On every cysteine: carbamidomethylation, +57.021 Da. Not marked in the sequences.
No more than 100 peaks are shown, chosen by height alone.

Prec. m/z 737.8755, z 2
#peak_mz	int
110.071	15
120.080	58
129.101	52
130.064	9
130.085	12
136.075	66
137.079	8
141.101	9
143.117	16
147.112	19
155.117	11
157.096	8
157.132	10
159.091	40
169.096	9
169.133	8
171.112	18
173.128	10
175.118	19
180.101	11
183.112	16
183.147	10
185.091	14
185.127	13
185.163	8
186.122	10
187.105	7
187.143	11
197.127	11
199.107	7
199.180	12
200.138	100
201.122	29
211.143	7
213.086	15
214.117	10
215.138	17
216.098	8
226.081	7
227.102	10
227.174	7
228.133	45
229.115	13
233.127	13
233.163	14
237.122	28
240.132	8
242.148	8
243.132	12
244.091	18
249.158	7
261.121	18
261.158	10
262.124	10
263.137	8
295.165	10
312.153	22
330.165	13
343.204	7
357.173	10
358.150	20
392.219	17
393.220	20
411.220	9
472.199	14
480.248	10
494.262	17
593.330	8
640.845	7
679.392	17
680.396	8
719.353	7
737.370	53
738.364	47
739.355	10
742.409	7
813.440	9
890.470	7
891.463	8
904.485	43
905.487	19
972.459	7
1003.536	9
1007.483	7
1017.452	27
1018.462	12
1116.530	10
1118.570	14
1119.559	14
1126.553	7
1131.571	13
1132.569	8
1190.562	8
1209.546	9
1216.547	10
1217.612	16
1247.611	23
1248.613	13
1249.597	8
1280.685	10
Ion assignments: 147.11 y1; 494.26 y4; 593.33 y5; 904.49 y8; 1003.54 y9; 1118.57 y10; 1247.61 y11; 228.13 b2; 357.17 b3; 472.20 b4; 129.10 y1-18; 130.09 y1-17; 330.17 y3-17; 200.14 a2; 312.15 internal DVP; 411.22 internal VPDV; 120.08 immonium F; 905.49 y8 iso1; 1248.61 y11 iso1
Putative peptide: NIEDVPDVVFAEK, secure, 99%
Molecular formula: C66H103N15O23
Calculated monoisotopic mass: 1473.7351 Da
Mass error: +0.9 ppm
Explained intensity: 31%
Measured neutral mass: 1473.736 Da
Cleavage: one end was not made by the enzyme

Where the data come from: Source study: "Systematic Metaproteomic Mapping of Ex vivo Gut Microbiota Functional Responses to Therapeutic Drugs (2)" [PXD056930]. Experimental condition: organism: human gut metagenome; material: feces (ex vivo cultured gut microbiota). The enzyme used for digestion was trypsin. How were the spectra acquired? On Orbitrap Exploris 480, using HCD.